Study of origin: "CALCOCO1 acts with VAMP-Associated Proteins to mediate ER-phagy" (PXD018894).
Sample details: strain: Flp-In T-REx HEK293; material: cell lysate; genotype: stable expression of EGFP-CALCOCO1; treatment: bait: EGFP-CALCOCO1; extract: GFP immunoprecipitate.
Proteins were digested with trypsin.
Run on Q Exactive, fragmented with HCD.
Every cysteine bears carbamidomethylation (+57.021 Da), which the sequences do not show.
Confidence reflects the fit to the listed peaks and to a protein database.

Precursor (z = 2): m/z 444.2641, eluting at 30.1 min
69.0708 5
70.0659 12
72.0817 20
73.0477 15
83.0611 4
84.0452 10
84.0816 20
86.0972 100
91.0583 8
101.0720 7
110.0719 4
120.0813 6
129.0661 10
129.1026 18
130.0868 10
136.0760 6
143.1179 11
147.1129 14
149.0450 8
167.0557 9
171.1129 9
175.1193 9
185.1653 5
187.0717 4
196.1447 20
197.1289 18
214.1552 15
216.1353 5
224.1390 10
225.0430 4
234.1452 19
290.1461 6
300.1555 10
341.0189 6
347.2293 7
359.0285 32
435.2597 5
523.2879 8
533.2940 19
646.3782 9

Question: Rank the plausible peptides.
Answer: QIIGEISK (firm)

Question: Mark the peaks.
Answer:
mz,ion
86.0972,immonium L/I
84.0816,immonium K-NH3
234.1452,y(2)
533.2940,y(5)
129.1026,y(1)-H2O
214.1552,a(2)
147.1129,y(1)
143.1179,int. IG-CO
300.1555,int. IGE
84.0452,immonium E-H2O
130.0868,y(1)-NH3
224.1390,b(2)-H2O
171.1129,int. IG
646.3782,y(6)
523.2879,b(5)-H2O
347.2293,y(3)
101.0720,a(1)
435.2597,precursor-H2O^2
216.1353,y(2)-H2O
187.0717,int. GE

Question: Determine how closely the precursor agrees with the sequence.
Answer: Calculated m/z 444.2635 implies an error of +1.4 ppm.

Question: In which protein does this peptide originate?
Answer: Pre-mRNA-splicing factor ISY1 homolog (ISY1, Q9ULR0), residues 48 to 55; it is shared, with other genes numbering 1.

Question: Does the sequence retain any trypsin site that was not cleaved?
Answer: None were missed.